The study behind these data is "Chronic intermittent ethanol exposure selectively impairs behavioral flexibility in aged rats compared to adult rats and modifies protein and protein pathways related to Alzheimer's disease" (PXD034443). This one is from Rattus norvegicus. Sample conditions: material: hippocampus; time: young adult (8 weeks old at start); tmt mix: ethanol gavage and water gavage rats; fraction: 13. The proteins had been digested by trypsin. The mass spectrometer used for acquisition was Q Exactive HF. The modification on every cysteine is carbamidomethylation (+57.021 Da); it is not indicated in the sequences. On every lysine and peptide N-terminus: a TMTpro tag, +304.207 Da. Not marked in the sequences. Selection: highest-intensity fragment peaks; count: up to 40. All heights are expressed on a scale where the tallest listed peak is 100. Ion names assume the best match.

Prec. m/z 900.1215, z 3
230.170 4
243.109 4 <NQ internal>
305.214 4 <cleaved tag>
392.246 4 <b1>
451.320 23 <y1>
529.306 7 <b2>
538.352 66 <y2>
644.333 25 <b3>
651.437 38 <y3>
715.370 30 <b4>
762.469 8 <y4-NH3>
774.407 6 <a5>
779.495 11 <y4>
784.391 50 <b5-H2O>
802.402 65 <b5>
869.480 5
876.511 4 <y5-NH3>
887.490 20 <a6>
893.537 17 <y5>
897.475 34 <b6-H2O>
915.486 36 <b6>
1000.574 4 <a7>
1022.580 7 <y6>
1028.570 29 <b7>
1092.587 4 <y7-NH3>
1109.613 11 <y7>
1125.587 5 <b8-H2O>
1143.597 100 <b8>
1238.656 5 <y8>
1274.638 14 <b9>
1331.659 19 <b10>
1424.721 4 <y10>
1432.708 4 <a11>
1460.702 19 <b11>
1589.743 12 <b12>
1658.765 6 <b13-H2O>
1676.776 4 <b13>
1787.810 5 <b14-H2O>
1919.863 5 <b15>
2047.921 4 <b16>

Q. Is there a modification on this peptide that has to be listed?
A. Yes - deamidation on N3.

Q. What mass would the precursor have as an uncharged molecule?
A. The value is 2697.343 Da, the product of (m/z − 1.00728) and 3.

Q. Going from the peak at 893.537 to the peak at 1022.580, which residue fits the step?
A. The residue matching the gap of 129.043 is glutamate (E), residue mass 129.043.

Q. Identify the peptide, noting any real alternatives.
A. {"SHN(deam)ASIIDMGEESENQLSK": "99%"}

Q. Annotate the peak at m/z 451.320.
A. The ion observed at m/z 451.320 is y1. It represents the last residue (K), charge 1+.

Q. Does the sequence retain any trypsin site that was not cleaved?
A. Missed cleavages: none.

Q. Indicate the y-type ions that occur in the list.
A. y1, y2, y3, y4, y5, y6, y7, y8 and y10.

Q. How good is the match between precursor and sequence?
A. The m/z calculates to 900.1210, so the error is +0.5 ppm.